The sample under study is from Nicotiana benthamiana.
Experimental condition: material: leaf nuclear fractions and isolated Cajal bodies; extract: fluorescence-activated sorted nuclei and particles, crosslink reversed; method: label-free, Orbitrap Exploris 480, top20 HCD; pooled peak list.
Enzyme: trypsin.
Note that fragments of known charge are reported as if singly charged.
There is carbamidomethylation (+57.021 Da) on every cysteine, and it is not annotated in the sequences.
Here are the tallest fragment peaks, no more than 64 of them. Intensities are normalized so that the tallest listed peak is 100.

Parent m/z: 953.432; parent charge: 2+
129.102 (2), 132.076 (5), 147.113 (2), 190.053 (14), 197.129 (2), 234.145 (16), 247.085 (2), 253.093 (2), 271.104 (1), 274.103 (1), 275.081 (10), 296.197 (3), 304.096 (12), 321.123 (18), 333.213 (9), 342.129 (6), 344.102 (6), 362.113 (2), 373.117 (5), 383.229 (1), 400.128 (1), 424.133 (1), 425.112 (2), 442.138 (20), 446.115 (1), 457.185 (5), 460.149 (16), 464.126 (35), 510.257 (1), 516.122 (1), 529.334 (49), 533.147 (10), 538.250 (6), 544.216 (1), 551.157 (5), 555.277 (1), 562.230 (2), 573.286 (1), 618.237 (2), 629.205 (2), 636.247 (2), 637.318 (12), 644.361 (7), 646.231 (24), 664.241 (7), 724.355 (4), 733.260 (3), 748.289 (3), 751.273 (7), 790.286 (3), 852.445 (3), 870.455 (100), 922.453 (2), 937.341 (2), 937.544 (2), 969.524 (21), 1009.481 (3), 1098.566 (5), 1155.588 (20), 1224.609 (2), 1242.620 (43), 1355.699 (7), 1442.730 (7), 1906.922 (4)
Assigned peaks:
y1 +K 147.113
y2 +S 234.145
y3 +V 333.213
y5 +PV 529.334
y6 +D 644.361
y8 +PE 870.455
y9 +V 969.524
y10 +E 1098.566
y11 +G 1155.588
y12 +S 1242.620
y13 +I 1355.699
y14 +S 1442.730
b1 +(ac)-M(ox) 190.053
b2 +N 304.096
b3 +C 464.126
b4 +S 551.157
b5 +I 664.241
b6 +S 751.273
b8 +GE 937.341
y1-H2O 129.102
y8-H2O 852.445
y12-H2O 1224.609
b3-CH4SO 400.128
b3-H2O 446.115
b4-H2O 533.147
b5-H2O 646.231
b6-H2O 733.260
b7-H2O 790.286
a5 636.247
int. VP 197.129
int. NC-CO 247.085
int. SGE 274.103
int. NC 275.081
int. PVV 296.197
int. PED 342.129
int. NCS-H2O 344.102
int. NCS 362.113
int. PVVS 383.229
int. PEDPV 538.250
int. PEDPVV 637.318
Proposed sequence: (ac)-M(ox)NCSISGEVPEDPVVSK - 0.99
Mods: acetylation on the N-terminus and oxidation on M1 | Molecular formula: C78H128N20O31S2 | Backbone bonds with an ion: 14 of 16 | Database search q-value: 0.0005 | Precursor neutral mass: 1904.849 Da | Residues whose order the peaks leave open: P10-E11, P13-V14